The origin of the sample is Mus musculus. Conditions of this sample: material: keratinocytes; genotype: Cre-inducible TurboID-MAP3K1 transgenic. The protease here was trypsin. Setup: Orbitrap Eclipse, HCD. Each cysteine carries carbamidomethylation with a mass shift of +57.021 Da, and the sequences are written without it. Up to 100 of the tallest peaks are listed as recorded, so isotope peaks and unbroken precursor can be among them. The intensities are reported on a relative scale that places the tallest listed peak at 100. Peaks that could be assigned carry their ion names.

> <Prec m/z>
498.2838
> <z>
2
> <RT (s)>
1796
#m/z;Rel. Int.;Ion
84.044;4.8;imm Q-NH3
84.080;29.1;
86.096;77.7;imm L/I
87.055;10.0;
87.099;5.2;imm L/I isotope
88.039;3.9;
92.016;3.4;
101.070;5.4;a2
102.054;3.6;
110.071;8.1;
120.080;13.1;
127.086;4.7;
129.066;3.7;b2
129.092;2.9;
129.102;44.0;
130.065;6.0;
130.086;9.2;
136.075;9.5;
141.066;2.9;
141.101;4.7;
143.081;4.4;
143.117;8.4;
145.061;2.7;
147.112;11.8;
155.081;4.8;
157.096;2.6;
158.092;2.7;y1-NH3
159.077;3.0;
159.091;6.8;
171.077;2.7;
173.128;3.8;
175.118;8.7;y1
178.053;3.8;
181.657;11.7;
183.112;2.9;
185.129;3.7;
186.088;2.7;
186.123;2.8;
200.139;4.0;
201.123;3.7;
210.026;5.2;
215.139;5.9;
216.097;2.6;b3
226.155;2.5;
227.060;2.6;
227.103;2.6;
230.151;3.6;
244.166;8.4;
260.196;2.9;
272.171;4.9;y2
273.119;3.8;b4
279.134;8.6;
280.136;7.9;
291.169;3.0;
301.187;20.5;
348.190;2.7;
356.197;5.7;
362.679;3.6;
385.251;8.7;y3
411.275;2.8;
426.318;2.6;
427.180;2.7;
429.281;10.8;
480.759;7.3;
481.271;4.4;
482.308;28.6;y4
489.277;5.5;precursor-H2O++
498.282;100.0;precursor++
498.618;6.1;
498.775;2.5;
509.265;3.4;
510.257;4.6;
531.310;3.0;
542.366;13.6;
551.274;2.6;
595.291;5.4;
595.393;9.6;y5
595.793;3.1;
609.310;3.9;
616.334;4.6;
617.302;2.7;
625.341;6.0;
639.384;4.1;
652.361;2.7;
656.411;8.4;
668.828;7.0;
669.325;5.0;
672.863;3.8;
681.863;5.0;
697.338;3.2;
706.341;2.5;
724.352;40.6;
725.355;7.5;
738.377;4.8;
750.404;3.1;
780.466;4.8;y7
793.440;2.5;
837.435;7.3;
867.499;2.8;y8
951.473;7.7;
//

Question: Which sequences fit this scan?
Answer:
1. AGSGQLPLPR [firm, 99%]